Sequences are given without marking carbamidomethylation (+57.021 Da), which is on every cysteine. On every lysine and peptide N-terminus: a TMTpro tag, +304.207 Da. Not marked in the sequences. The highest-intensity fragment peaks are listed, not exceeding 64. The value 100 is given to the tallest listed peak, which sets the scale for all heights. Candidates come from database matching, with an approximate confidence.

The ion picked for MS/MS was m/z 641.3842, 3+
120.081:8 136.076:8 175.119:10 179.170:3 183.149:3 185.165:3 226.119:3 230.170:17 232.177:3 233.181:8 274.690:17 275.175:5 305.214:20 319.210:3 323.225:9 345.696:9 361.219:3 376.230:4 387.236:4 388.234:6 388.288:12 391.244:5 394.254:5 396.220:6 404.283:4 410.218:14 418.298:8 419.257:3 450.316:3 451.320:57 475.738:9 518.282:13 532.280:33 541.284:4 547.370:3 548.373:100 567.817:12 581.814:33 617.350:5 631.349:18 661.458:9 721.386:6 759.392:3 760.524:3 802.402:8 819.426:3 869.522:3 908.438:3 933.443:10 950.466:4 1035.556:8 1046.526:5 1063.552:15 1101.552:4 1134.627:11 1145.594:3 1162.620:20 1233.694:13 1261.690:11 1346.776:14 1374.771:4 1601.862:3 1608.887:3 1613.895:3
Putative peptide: NRDEMLVVLPK
Confidence in the match: firm, 99%
Modified residues: only the fixed ones; Chemical formula: C73[13C]14H150N18[15N]4O23S; Calculated monoisotopic mass: 1921.1316 Da; Matched intensity: 69%; Bond coverage: 9 of 10; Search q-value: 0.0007
Peak annotations: 274.690 [y2²⁺], 305.214 [intact tag], 345.696 [b3²⁺], 410.218 [b4²⁺], 419.257 [b1], 451.320 [y1], 475.738 [b5²⁺], 532.280 [b6²⁺], 548.373 [y2], 581.814 [b7²⁺], 631.349 [b8²⁺], 661.458 [y3], 760.524 [y4], 802.402 [b4-NH3], 819.426 [b4], 933.443 [b5-NH3], 950.466 [b5], 1035.556 [a6], 1046.526 [b6-NH3], 1063.552 [b6], 1134.627 [a7], 1145.594 [b7-NH3], 1162.620 [b7], 1233.694 [a8], 1261.690 [b8], 1346.776 [a9], 1374.771 [b9]

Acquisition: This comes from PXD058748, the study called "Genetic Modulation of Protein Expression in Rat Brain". This one is from Rattus norvegicus. Digestion enzyme: trypsin. Recorded with HCD fragmentation (instrument: Orbitrap Fusion).